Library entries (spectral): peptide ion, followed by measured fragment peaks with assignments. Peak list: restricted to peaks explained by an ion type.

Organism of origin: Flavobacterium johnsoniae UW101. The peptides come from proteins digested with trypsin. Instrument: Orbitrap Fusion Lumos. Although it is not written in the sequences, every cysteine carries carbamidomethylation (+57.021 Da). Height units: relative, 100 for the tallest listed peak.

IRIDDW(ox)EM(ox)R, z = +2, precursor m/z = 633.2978
158.091	4	y1-NH3
175.118	14	y1
253.164	18	b2-NH3
258.155	20	y2-CH4SO
270.190	5	b2
322.152	5	y2
498.300	16	b4
589.269	23	y4-CH4SO
601.298	100	prec-CH4SO++
613.327	43	b5
653.267	6	y4
704.295	11	y5-CH4SO
815.399	8	b6
819.322	8	y6-CH4SO
916.445	12	a7
932.405	18	y7-CH4SO
944.440	21	b7
1027.477	4	b8-CH4SO
Match confidence: probable, 90%

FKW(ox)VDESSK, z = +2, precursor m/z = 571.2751
120.080	11	F immonium
129.101	100	y1-H2O
130.085	8	y1-NH3
147.111	16	y1
215.101	2	internal-VD
216.133	3	y2-H2O
234.143	6	y2
259.142	3	b2-NH3
274.153	7	internal-W(ox)V-CO
276.169	17	b2
302.148	2	internal-W(ox)V
321.175	9	y3
424.690	5	y7-H2O++
432.205	5	y4-H2O
450.216	11	y4
478.241	6	b3
489.230	2	y8-NH3++
497.741	6	y8++
546.217	3	internal-W(ox)VDE
562.268	2	prec-H2O++
565.242	14	y5
664.309	19	y6
848.371	30	y7-H2O
866.382	45	y7
994.482	2	y8
Match confidence: probable, 90%

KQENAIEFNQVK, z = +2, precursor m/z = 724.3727
129.101	100	y1-H2O
130.085	20	y1-NH3
147.112	30	y1
239.149	21	b2-H2O
240.133	17	b2-NH3
243.108	17	internal-NQ
246.180	17	y2
257.159	11	b2
262.117	16	internal-FN
315.127	8	internal-ENA
356.228	11	y3-H2O
357.212	15	y3-NH3
373.148	8	internal-EFN-H2O
374.238	10	y3
386.201	14	b3
390.175	12	internal-FNQ
391.158	7	internal-EFN
428.212	7	internal-ENAI
471.254	7	y4-NH3
488.281	23	y4
489.244	7	internal-FNQV
519.217	9	internal-EFNQ
554.253	12	b5-NH3
571.281	15	b5
635.349	32	y5
651.321	9	b11++
667.337	12	b6-NH3
684.364	25	b6
715.864	8	prec-NH3++
764.388	41	y6
796.381	11	b7-NH3
813.406	36	b7
877.472	26	y7
948.510	21	y8
960.472	14	b8
1045.521	7	y9-NH3
1062.550	18	y9
1074.514	19	b9
1174.579	8	a10
1191.596	34	y10
1202.572	12	b10
1203.574	13	b10 M+1
1302.630	12	y11-NH3
1319.650	8	y11
Match confidence: confident, 99%